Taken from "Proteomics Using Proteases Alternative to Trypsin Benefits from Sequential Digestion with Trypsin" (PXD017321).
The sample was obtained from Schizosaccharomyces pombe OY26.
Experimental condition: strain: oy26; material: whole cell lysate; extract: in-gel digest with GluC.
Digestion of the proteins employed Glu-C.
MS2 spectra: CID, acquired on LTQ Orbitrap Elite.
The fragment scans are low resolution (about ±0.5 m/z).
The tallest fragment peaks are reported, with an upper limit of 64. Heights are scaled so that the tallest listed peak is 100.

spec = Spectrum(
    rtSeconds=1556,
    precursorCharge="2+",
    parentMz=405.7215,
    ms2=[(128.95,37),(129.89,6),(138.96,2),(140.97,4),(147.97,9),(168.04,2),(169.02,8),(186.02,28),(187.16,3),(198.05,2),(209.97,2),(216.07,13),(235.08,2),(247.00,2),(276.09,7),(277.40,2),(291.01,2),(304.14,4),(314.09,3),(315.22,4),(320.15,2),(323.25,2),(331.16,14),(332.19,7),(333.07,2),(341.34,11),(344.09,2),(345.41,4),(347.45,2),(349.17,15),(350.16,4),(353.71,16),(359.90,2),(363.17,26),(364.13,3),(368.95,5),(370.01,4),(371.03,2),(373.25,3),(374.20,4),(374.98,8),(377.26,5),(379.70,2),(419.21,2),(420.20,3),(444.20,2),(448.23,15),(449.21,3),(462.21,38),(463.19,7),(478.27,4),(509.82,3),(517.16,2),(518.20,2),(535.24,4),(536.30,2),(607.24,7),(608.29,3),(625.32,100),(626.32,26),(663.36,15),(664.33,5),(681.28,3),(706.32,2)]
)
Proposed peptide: GKYVSKE, confident
Mods: none | Theoretical neutral mass: 809.4283 Da | Precursor error: +0.2 ppm | Share of listed intensity explained: 64% | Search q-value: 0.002 | Species: Schizosaccharomyces pombe | Termini: one end was not made by the enzyme | Order not shown by the fragments: G1-K2
Fragment assignments:
147.97  y1
169.02  b2-NH3
186.02  b2
276.09  y2
331.16  b3-H2O
349.17  b3
350.16  b3+i
363.17  y3
364.13  y3+i
420.20  a4
444.20  y4-H2O
448.23  b4
449.21  b4+i
462.21  y4
463.19  y4+i
517.16  b5-H2O
535.24  b5
536.30  b5+i
607.24  y5-H2O
625.32  y5
626.32  y5+i
663.36  b6
664.33  b6+i